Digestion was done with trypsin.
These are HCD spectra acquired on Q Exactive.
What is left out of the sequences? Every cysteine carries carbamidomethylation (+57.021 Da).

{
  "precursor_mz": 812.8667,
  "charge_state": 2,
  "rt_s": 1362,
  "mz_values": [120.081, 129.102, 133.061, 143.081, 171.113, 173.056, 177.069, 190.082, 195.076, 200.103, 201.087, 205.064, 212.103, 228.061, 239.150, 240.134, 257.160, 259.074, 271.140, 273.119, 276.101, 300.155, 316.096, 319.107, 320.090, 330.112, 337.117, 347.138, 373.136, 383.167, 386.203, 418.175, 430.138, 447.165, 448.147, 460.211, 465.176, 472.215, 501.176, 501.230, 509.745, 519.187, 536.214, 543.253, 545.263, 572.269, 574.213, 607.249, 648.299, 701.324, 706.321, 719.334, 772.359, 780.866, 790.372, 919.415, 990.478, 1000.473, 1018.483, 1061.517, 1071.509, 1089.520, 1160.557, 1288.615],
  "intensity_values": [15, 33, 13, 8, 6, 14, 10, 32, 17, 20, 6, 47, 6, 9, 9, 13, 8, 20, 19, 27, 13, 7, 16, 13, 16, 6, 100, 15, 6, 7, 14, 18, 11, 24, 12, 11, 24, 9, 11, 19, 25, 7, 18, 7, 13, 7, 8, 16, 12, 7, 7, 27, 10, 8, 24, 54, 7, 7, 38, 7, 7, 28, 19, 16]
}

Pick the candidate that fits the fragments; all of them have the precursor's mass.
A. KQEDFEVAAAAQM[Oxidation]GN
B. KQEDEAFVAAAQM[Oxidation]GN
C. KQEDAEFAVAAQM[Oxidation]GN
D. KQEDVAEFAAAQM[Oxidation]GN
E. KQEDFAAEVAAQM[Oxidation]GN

E (KQEDFAAEVAAQM[Oxidation]GN). A count of matched b and y ions gives 16 for A, 15 for B, 19 for C, 15 for D and 21 for E.

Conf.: 0.99
Assigned peaks: y_3 = 337.117 | b_8 = 919.415 | internal M[Oxidation]G = 205.064 | b_9 = 1018.483 | y_2 = 190.082 | b_10 = 1089.520 | y_3-CH4SO = 273.119 | b_6 = 719.334 | b_9++ = 509.745 | y_4-H2O = 447.165 | y_4 = 465.176 | b_7 = 790.372 | internal AQ = 200.103 | b_4 = 501.230 | internal AAQ = 271.140 | b_11 = 1160.557 | internal AAQM[Oxidation] = 418.175 | y_5 = 536.214 | b_12 = 1288.615 | y_3-NH3 = 320.090 | y_6 = 607.249 | Imm-F = 120.081 | internal AQM[Oxidation] = 347.138 | y_2-NH3 = 173.056 | b_3 = 386.203 | y_3-H2O = 319.107 | b_10++ = 545.263 | y_1 = 133.061 | internal QM[Oxidation] = 276.101 | b_2-NH3 = 240.134 | y_4-NH3 = 448.147 | b_5 = 648.299 | b_8++ = 460.211 | internal M[Oxidation]G-CO = 177.069 | b_7-H2O = 772.359 | b_2-H2O = 239.150 | y_5-CH4SO = 472.215 | precursor-CH4SO++ = 780.866 | internal AA = 143.081 | b_2 = 257.160 | b_11-NH3++ = 572.269 | b_6-H2O = 701.324 | y_7 = 706.321 | y_5-NH3 = 519.187 | internal AEV = 300.155 | b_10-H2O = 1071.509 | y_6-CH4SO = 543.253 | b_9-H2O = 1000.473 | internal AE = 201.087 | internal VA = 171.113 | internal QED = 373.136